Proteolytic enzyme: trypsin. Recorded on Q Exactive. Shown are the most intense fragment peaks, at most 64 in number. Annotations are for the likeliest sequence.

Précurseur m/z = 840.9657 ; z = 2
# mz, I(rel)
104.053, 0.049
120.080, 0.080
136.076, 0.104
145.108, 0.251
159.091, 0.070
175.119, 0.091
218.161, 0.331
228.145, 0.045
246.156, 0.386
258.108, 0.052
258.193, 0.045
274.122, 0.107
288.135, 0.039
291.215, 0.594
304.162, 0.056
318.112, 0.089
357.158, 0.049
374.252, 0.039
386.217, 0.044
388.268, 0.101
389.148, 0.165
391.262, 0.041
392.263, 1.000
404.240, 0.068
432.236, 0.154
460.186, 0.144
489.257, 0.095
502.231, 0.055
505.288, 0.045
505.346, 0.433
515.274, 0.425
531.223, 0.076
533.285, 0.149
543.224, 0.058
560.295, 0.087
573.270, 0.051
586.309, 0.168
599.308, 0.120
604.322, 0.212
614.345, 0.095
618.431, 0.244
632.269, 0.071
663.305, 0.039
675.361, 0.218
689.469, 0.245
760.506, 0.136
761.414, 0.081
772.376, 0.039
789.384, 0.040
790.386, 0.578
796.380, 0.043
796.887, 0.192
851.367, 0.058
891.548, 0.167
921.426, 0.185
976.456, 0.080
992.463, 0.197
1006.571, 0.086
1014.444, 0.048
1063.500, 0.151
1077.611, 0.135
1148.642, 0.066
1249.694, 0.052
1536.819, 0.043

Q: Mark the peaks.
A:
291.215 → y1 +K(+144.10)
392.263 → y2 +T
505.346 → y3 +I
618.431 → y4 +L
689.469 → y5 +A
760.506 → y6 +A
891.548 → y7 +M
1006.571 → y8 +D
1077.611 → y9 +A
1148.642 → y10 +A
1249.694 → y11 +T
246.156 → b1 +(+144.10)-T
432.236 → b2 +W
533.285 → b3 +T
604.322 → b4 +A
675.361 → b5 +A
790.386 → b6 +D
921.426 → b7 +M
992.463 → b8 +A
1063.500 → b9 +A
374.252 → y2-H2O
515.274 → b3-H2O
586.309 → b4-H2O
772.376 → b6-H2O
218.161 → a1
404.240 → a2
505.288 → a3
258.108 → internal AAD
274.122 → internal MAA
288.135 → internal WT
318.112 → internal ADM
389.148 → internal AADM
104.053 → Imm-M
159.091 → Imm-W
145.108 → tag ion

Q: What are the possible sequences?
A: (+144.10)-TWTAADMAALITK(+144.10) (confidence 99%)